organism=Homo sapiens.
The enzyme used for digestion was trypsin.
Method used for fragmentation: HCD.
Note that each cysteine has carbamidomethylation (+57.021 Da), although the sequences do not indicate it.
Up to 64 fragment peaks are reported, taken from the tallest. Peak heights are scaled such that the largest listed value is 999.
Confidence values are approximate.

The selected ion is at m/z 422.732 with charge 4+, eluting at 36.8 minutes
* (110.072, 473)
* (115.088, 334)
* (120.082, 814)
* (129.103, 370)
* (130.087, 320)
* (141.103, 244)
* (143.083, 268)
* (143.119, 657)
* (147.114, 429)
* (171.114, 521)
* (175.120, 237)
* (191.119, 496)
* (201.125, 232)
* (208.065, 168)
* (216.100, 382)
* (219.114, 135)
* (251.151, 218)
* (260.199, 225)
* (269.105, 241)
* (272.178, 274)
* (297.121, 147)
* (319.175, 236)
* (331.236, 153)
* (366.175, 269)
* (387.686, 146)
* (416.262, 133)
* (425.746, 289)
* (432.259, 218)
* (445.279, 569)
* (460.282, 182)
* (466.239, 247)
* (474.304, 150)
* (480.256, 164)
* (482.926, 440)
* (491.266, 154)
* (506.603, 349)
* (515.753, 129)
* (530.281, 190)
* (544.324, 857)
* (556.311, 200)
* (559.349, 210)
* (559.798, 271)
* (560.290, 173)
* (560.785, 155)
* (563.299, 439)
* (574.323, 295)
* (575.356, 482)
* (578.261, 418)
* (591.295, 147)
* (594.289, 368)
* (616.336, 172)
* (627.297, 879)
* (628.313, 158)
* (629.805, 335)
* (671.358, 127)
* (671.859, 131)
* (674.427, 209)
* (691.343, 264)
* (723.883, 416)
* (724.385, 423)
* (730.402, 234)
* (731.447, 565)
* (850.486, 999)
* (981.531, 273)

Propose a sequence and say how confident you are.
VAASQIHMPGHVEALK
Match confidence: very strong

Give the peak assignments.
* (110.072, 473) H immonium
* (115.088, 334) ?
* (120.082, 814) ?
* (129.103, 370) y1-H2O
* (130.087, 320) y1-NH3
* (141.103, 244) ?
* (143.083, 268) ?
* (143.119, 657) a2
* (147.114, 429) y1
* (171.114, 521) b2
* (175.120, 237) ?
* (191.119, 496) ?
* (201.125, 232) ?
* (208.065, 168) ?
* (216.100, 382) ?
* (219.114, 135) ?
* (251.151, 218) ?
* (260.199, 225) y2
* (269.105, 241) ?
* (272.178, 274) ?
* (297.121, 147) ?
* (319.175, 236) ?
* (331.236, 153) y3
* (366.175, 269) ?
* (387.686, 146) ?
* (416.262, 133) ?
* (425.746, 289) y8²⁺
* (432.259, 218) ?
* (445.279, 569) ?
* (460.282, 182) y4
* (466.239, 247) ?
* (474.304, 150) ?
* (480.256, 164) ?
* (482.926, 440) y13³⁺
* (491.266, 154) y9²⁺
* (506.603, 349) y14³⁺
* (515.753, 129) ?
* (530.281, 190) y15³⁺
* (544.324, 857) ?
* (556.311, 200) ?
* (559.349, 210) y5
* (559.798, 271) y10²⁺
* (560.290, 173) ?
* (560.785, 155) ?
* (563.299, 439) ?
* (574.323, 295) ?
* (575.356, 482) ?
* (578.261, 418) ?
* (591.295, 147) internal PGHVEA
* (594.289, 368) ?
* (616.336, 172) y11²⁺
* (627.297, 879) ?
* (628.313, 158) ?
* (629.805, 335) ?
* (671.358, 127) y12-H2O²⁺
* (671.859, 131) y12-NH3²⁺
* (674.427, 209) ?
* (691.343, 264) ?
* (723.883, 416) y13²⁺
* (724.385, 423) y13²⁺ M+1
* (730.402, 234) ?
* (731.447, 565) ?
* (850.486, 999) y8
* (981.531, 273) y9

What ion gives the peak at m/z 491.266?
The peak at m/z 491.266 belongs to y9²⁺, i.e. the last 9 residues (MPGHVEALK), charge 2+.

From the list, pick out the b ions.
b2.

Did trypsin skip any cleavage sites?
Missed cleavages: none.